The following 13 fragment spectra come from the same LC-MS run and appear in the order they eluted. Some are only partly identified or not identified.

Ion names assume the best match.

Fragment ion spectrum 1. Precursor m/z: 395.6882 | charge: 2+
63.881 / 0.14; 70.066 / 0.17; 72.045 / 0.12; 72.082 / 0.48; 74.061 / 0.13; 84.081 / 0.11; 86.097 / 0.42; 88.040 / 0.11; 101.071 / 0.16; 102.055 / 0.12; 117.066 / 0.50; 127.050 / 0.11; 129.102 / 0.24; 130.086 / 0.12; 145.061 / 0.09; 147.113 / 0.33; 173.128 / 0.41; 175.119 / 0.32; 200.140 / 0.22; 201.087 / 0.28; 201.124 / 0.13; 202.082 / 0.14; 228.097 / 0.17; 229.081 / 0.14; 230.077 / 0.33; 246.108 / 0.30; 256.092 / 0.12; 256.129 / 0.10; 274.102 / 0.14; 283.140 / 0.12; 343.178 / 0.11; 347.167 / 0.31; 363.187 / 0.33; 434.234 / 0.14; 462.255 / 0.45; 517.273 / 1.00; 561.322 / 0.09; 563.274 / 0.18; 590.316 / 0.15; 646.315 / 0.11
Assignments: {"y1 +R": 175.119, "y3 +GD": 347.167, "y5 +GL": 517.273, "y6 +E": 646.315, "b1 +[+57.0215]-S": 145.061, "b2 +E": 274.102, "b2-H2O": 256.092, "a1": 117.066, "a2": 246.108, "Imm-L/I": 86.097, "Imm-D": 88.040, "Imm-E": 102.055}
Best match: [+57.0215]-SEGLGDR - 80%

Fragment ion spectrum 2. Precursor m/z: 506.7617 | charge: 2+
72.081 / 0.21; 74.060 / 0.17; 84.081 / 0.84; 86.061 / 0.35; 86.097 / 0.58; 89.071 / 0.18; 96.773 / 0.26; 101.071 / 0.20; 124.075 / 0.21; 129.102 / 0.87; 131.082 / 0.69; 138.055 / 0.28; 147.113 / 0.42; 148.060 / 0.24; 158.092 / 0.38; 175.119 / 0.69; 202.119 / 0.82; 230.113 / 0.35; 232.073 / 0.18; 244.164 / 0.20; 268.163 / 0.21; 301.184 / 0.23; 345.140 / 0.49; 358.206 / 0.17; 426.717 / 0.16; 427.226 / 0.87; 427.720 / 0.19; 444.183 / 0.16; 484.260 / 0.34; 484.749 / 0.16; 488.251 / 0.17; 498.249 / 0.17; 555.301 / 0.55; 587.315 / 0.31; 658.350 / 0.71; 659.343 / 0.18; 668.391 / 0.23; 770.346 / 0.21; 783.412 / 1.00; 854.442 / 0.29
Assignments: {"y1 +R": 175.119, "y4 +AHT": 484.260, "y5 +A": 555.301, "y6 +L": 668.391, "y7 +D": 783.412, "y8 +A": 854.442, "y8++": 427.720, "b2 +[+57.0215]-TA": 230.113, "b3 +D": 345.140, "y1-NH3": 158.092, "a1": 131.082, "a2": 202.119, "parent-NH3++": 498.249, "Imm-T": 74.060, "Imm-L/I": 86.097}
Best match: [+57.0215]-TADLAAHTR - 80%

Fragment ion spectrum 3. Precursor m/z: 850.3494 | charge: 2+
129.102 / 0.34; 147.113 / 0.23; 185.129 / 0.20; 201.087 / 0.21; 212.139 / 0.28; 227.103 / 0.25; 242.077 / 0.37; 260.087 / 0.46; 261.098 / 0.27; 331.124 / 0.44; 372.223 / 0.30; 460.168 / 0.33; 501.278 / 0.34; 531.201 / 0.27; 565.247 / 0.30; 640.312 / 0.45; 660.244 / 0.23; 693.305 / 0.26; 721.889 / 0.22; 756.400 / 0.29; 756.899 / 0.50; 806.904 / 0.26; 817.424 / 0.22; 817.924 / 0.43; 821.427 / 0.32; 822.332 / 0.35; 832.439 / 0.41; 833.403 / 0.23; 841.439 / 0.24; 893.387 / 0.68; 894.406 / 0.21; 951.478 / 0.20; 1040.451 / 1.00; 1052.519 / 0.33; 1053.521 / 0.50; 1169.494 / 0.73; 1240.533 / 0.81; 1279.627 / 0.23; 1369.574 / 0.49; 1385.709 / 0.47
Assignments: {"y1 +K": 147.113, "y5": 565.247, "y6 +Q": 693.305, "y8 +AE": 893.387, "y9 +F": 1040.451, "y10 +E": 1169.494, "y11 +A": 1240.533, "y12 +E": 1369.574, "b3 +DSG": 260.087, "b4 +A": 331.124, "b5 +E": 460.168, "b6 +A": 531.201, "b7 +E": 660.244, "y1-H2O": 129.102, "b3-H2O": 242.077, "int AE": 201.087}
Best match: DSGAEAEFAEQS[+27.9949]SESK - 30%; else DSGAEAEFAEQSS[+27.9949]ESK - 30%; else DSGAEAEFAEQSSES[+27.9949]K - 30%

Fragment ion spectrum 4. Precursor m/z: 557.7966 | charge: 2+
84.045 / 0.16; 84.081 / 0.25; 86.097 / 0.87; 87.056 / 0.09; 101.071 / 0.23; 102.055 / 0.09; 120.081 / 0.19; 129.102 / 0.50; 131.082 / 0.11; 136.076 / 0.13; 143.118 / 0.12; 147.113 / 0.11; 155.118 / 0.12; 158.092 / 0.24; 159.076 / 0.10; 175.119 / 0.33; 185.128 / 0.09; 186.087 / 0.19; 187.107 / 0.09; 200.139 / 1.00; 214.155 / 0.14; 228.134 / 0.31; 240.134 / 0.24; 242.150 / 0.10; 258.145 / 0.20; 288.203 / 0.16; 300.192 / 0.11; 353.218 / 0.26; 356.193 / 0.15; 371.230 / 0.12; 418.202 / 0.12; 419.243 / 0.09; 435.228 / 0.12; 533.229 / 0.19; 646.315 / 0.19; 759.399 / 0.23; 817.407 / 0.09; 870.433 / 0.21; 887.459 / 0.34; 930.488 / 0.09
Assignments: {"y1 +R": 175.119, "y3 +QD": 418.202, "y4 +D": 533.229, "y5 +I": 646.315, "y6 +L": 759.399, "y7 +Q": 887.459, "b2 +[+57.0215]-GI": 228.134, "b3 +Q": 356.193, "y1-NH3": 158.092, "y7-NH3": 870.433, "y7-H2O++": 435.228, "a1": 87.056, "a2": 200.139, "int IQ-CO": 214.155, "int IQ": 242.150, "Imm-Q-NH3": 84.045, "Imm-L/I": 86.097, "Imm-Q": 101.071}
Best match: [+57.0215]-GIQLIDQDR - 70%

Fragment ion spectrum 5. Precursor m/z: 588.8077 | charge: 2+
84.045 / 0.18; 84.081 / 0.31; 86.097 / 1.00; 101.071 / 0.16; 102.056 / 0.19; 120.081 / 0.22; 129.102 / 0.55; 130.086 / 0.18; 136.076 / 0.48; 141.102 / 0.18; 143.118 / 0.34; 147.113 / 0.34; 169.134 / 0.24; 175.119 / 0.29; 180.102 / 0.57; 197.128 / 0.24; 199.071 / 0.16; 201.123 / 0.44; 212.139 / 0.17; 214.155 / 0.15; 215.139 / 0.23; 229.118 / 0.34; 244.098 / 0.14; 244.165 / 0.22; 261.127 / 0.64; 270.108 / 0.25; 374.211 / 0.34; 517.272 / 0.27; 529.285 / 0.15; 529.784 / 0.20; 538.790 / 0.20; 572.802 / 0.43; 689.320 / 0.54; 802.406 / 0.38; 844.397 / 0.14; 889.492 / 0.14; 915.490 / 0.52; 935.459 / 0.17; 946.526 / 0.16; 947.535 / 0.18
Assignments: {"y1 +R": 175.119, "y5": 517.272, "y7 +GD": 689.320, "y8 +L": 802.406, "y9 +L": 915.490, "b2 +LM[+15.9949]": 261.127, "b3 +L": 374.211, "b2-CH4SO": 197.128, "Imm-L/I": 86.097}
Best match: LM[+15.9949]LLGDGSPTR via the M+1 peak - 99%
Formula: C49H86N14O17S
Calculated monoisotopic mass: 1174.6016 Da
Matched intensity: 35%
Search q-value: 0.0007

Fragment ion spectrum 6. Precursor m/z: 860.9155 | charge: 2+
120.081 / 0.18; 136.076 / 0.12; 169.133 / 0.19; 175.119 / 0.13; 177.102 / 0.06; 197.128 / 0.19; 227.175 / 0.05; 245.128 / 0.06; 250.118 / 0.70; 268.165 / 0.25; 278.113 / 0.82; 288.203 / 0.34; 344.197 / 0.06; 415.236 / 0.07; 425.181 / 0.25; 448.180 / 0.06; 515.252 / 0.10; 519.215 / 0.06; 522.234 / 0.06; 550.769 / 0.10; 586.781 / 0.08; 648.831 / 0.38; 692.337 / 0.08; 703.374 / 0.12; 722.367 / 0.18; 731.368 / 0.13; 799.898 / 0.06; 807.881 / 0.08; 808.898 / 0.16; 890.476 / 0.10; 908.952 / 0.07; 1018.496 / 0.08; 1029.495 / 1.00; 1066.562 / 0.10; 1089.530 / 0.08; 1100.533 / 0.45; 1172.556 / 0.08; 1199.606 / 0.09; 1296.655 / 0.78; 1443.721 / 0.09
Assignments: {"y1 +R": 175.119, "y9": 1018.496, "y10 +A": 1089.530, "b3 +[+57.0215]-FNE": 448.180, "b4 +A": 519.215, "a1": 177.102, "Imm-F": 120.081}
Best match: [+57.0215]-FNEALADITNNANTR - 30%; else FNE[+57.0215]ALADITNNANTR - 5%

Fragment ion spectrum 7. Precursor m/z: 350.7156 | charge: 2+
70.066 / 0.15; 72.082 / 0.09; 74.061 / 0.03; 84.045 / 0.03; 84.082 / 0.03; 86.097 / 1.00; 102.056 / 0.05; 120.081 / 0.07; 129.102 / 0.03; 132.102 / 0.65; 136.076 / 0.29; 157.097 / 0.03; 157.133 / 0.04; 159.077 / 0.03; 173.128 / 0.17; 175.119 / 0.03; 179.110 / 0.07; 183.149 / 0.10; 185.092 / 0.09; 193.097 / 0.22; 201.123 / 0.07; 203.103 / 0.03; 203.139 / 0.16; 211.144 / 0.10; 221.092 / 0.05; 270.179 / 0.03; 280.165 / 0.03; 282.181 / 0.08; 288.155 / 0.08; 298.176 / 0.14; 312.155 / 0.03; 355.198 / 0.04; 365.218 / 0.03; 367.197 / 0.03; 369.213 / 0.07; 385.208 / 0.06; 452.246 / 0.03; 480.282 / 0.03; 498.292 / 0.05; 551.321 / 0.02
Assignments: {"y1 +L": 132.102, "y2 +A": 203.139, "b2 +TV": 201.123, "b3 +S": 288.155, "b4 +P": 385.208, "b5 +L": 498.292, "b4-H2O": 367.197, "b5-H2O": 480.282, "b6-H2O": 551.321, "a1": 74.061, "a2": 173.128, "int SP-CO": 157.097, "int PL-CO": 183.149, "int SP": 185.092, "int PL": 211.144, "int SPL-H2O": 280.165, "int PLA": 282.181, "int SPL": 298.176, "int SPLA": 369.213, "Imm-P": 70.066, "Imm-V": 72.082, "Imm-L/I": 86.097}
Best match: TVSPLAL - 95%
Formula: C32H57N7O10
Calculated monoisotopic mass: 699.4167 Da
Matched intensity: 74%
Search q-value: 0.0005
Termini: one end was not made by the enzyme

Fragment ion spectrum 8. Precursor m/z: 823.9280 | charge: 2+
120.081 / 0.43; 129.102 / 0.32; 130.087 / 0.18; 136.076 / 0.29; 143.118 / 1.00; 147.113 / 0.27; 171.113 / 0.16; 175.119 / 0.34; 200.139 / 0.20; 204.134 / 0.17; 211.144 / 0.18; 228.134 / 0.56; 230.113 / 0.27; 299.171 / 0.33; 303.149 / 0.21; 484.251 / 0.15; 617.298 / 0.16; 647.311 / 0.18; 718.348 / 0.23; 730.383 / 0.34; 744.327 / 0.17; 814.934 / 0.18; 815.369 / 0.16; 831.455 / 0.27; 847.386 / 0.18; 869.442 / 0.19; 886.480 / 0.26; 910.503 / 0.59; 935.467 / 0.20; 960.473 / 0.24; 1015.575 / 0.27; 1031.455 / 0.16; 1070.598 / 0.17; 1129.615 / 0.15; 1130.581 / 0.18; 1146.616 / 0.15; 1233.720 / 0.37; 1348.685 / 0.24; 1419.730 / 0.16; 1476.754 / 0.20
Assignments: {"y1 +K": 147.113, "y10": 1146.616, "y12 +SD": 1348.685, "y13 +A": 1419.730, "y14 +G": 1476.754, "b1 +[+57.0215]-L": 171.113, "b2 +G": 228.134, "b3 +A": 299.171, "y1-H2O": 129.102, "y1-NH3": 130.087, "a1": 143.118, "a2": 200.139}
Best match: [+57.0215]-LGASDTEESLDVLIK - 35%

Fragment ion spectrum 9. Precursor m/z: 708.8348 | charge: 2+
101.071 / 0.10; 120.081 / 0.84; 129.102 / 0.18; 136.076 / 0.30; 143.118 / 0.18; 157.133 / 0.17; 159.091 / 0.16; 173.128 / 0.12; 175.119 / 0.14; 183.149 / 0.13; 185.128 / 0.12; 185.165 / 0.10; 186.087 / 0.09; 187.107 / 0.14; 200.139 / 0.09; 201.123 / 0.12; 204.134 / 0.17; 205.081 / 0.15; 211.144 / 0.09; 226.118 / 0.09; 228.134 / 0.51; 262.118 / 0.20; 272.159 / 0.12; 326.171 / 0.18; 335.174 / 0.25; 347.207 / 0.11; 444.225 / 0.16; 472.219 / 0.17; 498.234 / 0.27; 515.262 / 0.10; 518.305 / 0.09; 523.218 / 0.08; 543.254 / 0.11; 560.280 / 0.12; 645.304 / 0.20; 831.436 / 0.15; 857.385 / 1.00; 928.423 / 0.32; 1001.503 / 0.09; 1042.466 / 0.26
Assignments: {"y1 +K[+57.0215]": 204.134, "y2 +M": 335.174, "y3 +Y": 498.234, "y4 +F": 645.304, "y6 +PD": 857.385, "y7 +A": 928.423, "y8 +N": 1042.466, "b3 +GGL": 228.134, "b6 +FNA": 560.280, "y1-NH3": 187.107, "b5-NH3": 472.219, "b6-NH3": 543.254, "a3": 200.139, "int NA": 186.087, "int FN": 262.118, "int PDFY": 523.218, "Imm-F": 120.081, "Imm-Y": 136.076}
Best match: GGLFNAPDFYMK[+57.0215] - 65%; else GGLFNAPDFYM[+57.0215]K - 5%

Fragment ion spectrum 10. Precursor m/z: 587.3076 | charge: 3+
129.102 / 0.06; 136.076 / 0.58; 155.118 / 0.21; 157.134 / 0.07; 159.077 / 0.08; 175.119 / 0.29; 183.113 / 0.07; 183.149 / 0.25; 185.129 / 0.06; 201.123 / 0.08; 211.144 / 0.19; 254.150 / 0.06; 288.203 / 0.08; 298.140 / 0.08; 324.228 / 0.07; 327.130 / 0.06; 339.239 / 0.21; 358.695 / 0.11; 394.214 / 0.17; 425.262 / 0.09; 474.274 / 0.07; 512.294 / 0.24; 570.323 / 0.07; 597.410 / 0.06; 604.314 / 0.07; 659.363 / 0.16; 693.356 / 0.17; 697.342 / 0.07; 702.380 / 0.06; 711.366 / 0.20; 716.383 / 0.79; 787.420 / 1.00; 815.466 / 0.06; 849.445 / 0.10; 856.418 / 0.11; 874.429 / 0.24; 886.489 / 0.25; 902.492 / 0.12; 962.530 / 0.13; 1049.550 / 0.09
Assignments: {"y1 +R": 175.119, "y2 +L": 288.203, "y3 +H": 425.262, "y4 +S": 512.294, "y5 +F": 659.363, "y6 +G": 716.383, "y6++": 358.695, "y7 +A": 787.420, "y7++": 394.214, "y8 +V": 886.489, "y9 +Y": 1049.550, "y11++ +GT": 604.314, "y13++ +DA": 697.342, "b2 +AL": 185.129, "b3 +S[-18.0106]": 254.150, "b8": 711.366, "b9 +Y": 874.429, "b8-H2O": 693.356, "b9-H2O": 856.418, "a2": 157.134, "int LS[-18.0106]-CO": 155.118, "int GT": 159.077, "int LS[-18.0106]": 183.113, "int S[-18.0106]ID": 298.140, "Imm-Y": 136.076}
Best match: ALS[-18.0106]IDAGTYVAGFSHLR - 75%; else ALSID[-18.0106]AGTYVAGFSHLR - 15%

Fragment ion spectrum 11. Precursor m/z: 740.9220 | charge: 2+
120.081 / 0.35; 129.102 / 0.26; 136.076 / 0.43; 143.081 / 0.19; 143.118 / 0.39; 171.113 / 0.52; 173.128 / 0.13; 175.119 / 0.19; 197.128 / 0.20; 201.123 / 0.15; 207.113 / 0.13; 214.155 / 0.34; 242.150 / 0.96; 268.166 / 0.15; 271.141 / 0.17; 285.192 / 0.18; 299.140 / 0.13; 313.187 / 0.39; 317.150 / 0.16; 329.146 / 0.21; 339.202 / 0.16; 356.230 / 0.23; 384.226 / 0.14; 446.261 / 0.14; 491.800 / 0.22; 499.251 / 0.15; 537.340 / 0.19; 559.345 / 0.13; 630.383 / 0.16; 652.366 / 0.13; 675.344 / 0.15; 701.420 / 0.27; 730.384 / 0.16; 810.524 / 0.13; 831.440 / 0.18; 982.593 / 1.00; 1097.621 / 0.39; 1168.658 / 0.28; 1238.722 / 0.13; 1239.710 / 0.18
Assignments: {"y3 +IE[+57.0215]K": 446.261, "y4 +L": 559.345, "y5 +A": 630.383, "y6 +A": 701.420, "y9 +PAI": 982.593, "y9++": 491.800, "y10 +D": 1097.621, "y11 +A": 1168.658, "b2 +GL": 171.113, "b3 +A": 242.150, "b4 +A": 313.187, "b5 +A": 384.226, "b6 +D": 499.251, "y1-H2O": 129.102, "a2": 143.118, "a3": 214.155, "a4": 285.192, "a5": 356.230, "int AA": 143.081, "int AAAD": 329.146, "int PAIAAL": 537.340}
Best match: GLAAADPAIAALIE[+57.0215]K - 75%

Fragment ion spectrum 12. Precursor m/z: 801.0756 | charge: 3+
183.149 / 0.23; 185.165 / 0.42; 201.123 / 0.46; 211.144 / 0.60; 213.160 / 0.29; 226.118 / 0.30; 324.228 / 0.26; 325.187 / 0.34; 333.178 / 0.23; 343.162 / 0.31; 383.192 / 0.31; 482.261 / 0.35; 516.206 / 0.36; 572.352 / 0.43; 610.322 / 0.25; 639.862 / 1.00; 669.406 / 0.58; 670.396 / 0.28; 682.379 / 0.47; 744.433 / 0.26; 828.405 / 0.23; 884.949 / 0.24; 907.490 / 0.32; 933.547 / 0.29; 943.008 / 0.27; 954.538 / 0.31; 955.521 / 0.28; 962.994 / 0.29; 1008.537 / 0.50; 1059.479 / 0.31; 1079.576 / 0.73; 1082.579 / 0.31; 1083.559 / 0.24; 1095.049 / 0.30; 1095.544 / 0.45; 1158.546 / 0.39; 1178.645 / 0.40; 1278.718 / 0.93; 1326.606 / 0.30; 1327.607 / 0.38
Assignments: -
Best match: no reliable match

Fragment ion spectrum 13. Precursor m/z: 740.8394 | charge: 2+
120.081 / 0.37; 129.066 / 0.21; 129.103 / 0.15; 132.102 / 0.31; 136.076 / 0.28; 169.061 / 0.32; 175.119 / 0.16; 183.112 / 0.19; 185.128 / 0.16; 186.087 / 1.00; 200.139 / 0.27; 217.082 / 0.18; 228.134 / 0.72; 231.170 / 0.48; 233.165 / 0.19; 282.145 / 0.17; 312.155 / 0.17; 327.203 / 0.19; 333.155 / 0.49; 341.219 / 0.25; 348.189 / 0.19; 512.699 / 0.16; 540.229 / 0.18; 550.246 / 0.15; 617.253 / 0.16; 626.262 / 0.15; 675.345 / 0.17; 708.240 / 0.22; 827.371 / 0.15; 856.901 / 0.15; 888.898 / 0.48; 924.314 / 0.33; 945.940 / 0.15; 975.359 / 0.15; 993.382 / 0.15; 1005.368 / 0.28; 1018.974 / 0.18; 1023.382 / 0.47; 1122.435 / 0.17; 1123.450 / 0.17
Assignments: {"y1 +L": 132.102, "y2 +V": 231.170, "b2 +ES": 217.082, "b6": 708.240, "b8 +SE": 924.314, "b9 +V": 1023.382, "y3-H2O": 341.219, "b3-H2O": 312.155, "b9-H2O": 1005.368, "int VVQ": 327.203}
Best match: ESIPEVSEVVQVL with an iron(III) ion in place of three protons (+52.911 Da) (unlocalised) - 90%

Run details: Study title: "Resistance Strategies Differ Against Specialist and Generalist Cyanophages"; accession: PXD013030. Experimental condition: organism: Synechococcus; treatment: cyanophage infection. Protease used: trypsin. Fragmentation: HCD; instrument: Q Exactive.